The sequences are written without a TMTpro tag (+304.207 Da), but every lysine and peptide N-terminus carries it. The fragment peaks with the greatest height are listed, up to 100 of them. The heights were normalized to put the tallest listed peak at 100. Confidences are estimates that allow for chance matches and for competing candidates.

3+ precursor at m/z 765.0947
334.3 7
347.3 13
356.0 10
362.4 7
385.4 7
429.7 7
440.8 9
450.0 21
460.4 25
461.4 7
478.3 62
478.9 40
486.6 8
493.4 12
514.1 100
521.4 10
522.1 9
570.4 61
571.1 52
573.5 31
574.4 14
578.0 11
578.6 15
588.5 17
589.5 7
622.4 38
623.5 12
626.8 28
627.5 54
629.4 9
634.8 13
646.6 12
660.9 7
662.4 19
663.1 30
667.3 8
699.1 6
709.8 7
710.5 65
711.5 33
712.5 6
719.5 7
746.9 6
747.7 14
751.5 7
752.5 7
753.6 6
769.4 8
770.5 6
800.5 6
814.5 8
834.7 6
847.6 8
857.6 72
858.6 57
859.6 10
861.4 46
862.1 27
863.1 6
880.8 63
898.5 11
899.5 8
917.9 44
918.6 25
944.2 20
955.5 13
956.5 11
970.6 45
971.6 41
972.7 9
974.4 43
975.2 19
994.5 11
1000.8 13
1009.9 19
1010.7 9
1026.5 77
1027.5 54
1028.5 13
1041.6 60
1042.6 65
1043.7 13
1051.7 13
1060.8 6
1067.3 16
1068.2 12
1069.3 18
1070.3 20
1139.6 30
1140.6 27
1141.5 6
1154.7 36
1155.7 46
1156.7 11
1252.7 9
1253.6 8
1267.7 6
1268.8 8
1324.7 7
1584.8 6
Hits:
1. GMEFEGAIIALFHLLATR 99%
Formula: C100[13C]7H170N24[15N]2O27S | Precursor error: -0.1 ppm | Matched intensity: 45% | From protein: Protein transport protein Sec61 subunit alpha isoform 1 (SEC61A1, P61619) | Location: 206-223 | Neutral mass: 2292.262 Da
Peaks accounted for: 347.3: y3; 460.4: y4; 573.5: y5; 710.5: y6; 356.0: y6^2; 857.6: y7; 970.6: y8; 1041.6: y9; 521.4: y9^2; 1154.7: y10; 578.0: y10^2; 1267.7: y11; 634.8: y11^2; 362.4: b1; 493.4: b2; 622.4: b3; 769.4: b4; 898.5: b5; 955.5: b6; 1026.5: b7; 1139.6: b8; 1252.7: b9; 626.8: b9^2; 662.4: b10^2; 861.4: b13^2; 917.9: b14^2; 974.4: b15^2; 1009.9: b16^2; 751.5: b4-18; 1000.8: b16-18^2; 334.3: a1; 461.4: y4 iso1; 574.4: y5 iso1; 623.5: b3 iso1; 711.5: y6 iso1; 899.5: b5 iso1; 1027.5: b7 iso1; 1140.6: b8 iso1; 1253.6: b9 iso1

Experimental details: Species sampled: Homo sapiens. Proteolysis was carried out with trypsin. Fragmentation was carried out by CID, with Orbitrap Fusion Lumos as the instrument. The fragment scans are low resolution (about ±0.5 m/z).